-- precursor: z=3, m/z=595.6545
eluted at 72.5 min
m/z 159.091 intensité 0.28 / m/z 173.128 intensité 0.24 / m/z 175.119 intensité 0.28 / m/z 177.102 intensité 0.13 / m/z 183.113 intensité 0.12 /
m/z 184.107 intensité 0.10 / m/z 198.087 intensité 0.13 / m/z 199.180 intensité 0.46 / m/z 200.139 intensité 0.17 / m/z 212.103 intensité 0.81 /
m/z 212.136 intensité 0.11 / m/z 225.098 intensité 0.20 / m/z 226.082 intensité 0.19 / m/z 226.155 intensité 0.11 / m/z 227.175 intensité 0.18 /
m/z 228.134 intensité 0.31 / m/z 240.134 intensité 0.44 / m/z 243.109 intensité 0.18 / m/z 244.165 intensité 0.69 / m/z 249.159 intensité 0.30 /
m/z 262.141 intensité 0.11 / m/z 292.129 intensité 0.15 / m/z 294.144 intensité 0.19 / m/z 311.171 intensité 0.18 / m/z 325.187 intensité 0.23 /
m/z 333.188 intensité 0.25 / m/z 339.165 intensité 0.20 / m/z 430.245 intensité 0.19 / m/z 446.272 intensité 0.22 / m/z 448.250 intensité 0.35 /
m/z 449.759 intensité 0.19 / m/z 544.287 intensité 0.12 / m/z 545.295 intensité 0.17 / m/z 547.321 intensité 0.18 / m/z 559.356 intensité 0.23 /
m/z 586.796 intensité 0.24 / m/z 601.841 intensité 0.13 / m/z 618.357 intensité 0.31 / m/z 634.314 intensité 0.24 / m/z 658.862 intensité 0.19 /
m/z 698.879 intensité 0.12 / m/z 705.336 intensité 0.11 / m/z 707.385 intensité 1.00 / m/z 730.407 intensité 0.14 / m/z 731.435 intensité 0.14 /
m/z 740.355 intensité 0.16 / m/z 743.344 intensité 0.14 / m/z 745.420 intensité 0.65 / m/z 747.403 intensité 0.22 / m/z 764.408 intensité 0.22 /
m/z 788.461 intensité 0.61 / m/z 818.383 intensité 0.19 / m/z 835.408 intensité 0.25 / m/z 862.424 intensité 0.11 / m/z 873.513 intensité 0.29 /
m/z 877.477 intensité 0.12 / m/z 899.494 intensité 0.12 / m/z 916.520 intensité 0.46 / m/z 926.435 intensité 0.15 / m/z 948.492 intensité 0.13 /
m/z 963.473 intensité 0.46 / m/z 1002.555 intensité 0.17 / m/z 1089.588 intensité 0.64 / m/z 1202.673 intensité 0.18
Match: GSINPNISEKGELLSAR (near certain)
Molecular formula: C75H129N23O27 | Monoisotopic mass: 1783.9428 Da | Precursor error: -0.6 ppm | From protein: Sodium/solute symporter family protein (SPO1810, Q5LSF8) | Organism: Ruegeria pomeroyi | Observed mass: 1783.942 Da
Fragment ions:
175.119: y1 +R
333.188: y3 +SA
446.272: y4 +L
559.356: y5 +L
745.420: y7 +GE
873.513: y8 +K
1002.555: y9 +E
1089.588: y10 +S
545.295: y10^2
1202.673: y11 +I
601.841: y11^2
658.862: y12^2 +N
707.385: y13^2 +P
764.408: y14^2 +N
698.879: y13-NH3^2
240.134: b3-H2O
325.187: int INP

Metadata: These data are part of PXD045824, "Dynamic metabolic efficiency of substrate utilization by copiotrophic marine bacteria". Organisms in this study: Alteromonas macleodii and Ruegeria pomeroyi DSS-3. Experimental condition: strain: DSS-3; material: cells; medium: acetate. Digestion: trypsin. Measurements were performed with Orbitrap Fusion as the instrument.